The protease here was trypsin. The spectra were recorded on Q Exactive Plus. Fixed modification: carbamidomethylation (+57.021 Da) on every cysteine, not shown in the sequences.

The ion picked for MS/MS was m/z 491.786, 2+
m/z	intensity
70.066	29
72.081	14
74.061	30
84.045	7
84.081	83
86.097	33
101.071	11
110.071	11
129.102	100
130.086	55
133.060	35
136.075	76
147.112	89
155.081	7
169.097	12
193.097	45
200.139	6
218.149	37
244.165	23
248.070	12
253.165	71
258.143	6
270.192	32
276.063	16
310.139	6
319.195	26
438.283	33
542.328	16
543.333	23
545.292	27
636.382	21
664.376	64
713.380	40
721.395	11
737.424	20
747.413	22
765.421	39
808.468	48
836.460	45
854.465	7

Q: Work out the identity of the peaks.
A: y1 = 147.112 | y2 = 218.149 | y3 = 319.195 | y5 = 545.292 | y7 = 713.380 | b2 = 270.192 | b4 = 438.283 | b6 = 664.376 | b7 = 765.421 | b8 = 836.460 | y1-H2O = 129.102 | y1-NH3 = 130.086 | y2-H2O = 200.139 | b2-NH3 = 253.165 | b7-H2O = 747.413 | a6 = 636.382 | a7 = 737.424 | a8 = 808.468 | internal PA = 169.097 | imm. P = 70.066 | imm. T = 74.061 | imm. E-H2O = 84.045 | imm. K-NH3 = 84.081 | imm. L/I = 86.097

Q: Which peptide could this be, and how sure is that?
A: IRPAPETAK, 99%